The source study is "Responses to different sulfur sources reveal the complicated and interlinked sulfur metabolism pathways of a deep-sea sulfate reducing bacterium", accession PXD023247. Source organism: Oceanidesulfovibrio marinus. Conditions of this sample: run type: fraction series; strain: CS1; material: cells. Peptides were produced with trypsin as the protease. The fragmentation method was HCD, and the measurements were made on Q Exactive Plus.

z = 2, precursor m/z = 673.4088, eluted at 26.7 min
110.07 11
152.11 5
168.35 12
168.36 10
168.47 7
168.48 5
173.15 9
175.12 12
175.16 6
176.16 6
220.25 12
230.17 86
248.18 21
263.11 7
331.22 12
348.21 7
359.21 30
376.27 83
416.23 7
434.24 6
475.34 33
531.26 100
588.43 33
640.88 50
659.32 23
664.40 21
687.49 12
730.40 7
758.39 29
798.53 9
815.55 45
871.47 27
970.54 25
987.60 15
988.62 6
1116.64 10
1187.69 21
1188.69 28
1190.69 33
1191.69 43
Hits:
1. (tmt)-EGDQVLVK(tmt)	0.99
PTMs: a TMT 6/10/11-plex tag on the N-terminus and a TMT 6/10/11-plex tag on K8; Formula: C54[13C]8H106N12[15N]2O18; Calculated mass: 1344.8019 Da; Mass error: +0.9 ppm; Matched intensity: 64%; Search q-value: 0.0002; Neutral mass: 1344.803 Da
Annotated peaks:
110.07 11 n/a
152.11 5 n/a
168.35 12 n/a
168.36 10 n/a
168.47 7 n/a
168.48 5 n/a
173.15 9 n/a
175.12 12 n/a
175.16 6 n/a
176.16 6 n/a
220.25 12 n/a
230.17 86 tag ion
248.18 21 n/a
263.11 7 n/a
331.22 12 a1
348.21 7 n/a
359.21 30 b1
376.27 83 y1
416.23 7 b2
434.24 6 n/a
475.34 33 y2
531.26 100 b3
588.43 33 y3
640.88 50 n/a
659.32 23 b4
664.40 21 precursor-H2O++
687.49 12 y4
730.40 7 n/a
758.39 29 b5
798.53 9 y5-NH3
815.55 45 y5
871.47 27 b6
970.54 25 b7
987.60 15 y7
988.62 6 n/a
1116.64 10 n/a
1187.69 21 n/a
1188.69 28 n/a
1190.69 33 n/a
1191.69 43 n/a